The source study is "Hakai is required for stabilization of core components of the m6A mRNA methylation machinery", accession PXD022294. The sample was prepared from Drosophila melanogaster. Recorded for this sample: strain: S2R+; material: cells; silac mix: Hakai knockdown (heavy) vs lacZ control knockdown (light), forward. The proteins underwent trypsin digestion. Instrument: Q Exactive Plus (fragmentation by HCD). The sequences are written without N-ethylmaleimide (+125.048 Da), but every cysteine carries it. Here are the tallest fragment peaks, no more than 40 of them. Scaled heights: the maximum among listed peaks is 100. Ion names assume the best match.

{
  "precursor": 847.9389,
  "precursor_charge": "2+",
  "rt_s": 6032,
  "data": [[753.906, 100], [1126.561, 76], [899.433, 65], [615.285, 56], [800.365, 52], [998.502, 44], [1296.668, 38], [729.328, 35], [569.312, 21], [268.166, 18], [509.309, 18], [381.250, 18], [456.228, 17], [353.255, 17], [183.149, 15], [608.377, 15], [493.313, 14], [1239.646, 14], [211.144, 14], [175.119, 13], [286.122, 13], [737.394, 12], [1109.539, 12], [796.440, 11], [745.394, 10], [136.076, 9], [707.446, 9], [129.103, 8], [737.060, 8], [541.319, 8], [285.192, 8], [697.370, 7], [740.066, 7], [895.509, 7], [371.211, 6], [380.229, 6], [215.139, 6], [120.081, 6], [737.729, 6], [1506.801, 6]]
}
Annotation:
* 753.91 = y14²⁺
* 1126.56 = y10
* 899.43 = y8
* 615.29 = y5
* 800.37 = y7
* 998.50 = y9
* 1296.67 = y12
* 729.33 = y6
* 569.31 = b6
* 268.17 = PLG internal
* 509.31 = PLGIQ internal
* 381.25 = PLGI internal
* 456.23 = b5
* 183.15 = PL-CO internal
* 608.38 = PLGIQV internal
* 1239.65 = y11
* 211.14 = PL internal
* 175.12 = y1
* 286.12 = b3
* 1109.54 = y10-NH3
* 796.44 = b8
* 745.39 = y14-NH3²⁺
* 541.32 = a6
* 697.37 = b7
* 895.51 = b9
* 1506.80 = y14
Sequence: GMPLGIQVVANPNNDR (prob. 99%)
Monoisotopic mass: 1693.8570 Da | Intensity explained: 85% | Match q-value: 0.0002 | Organism: Drosophila melanogaster | Observed mass: 1693.863 Da | Order not fixed by the main ion series: G1-M2, P12-D15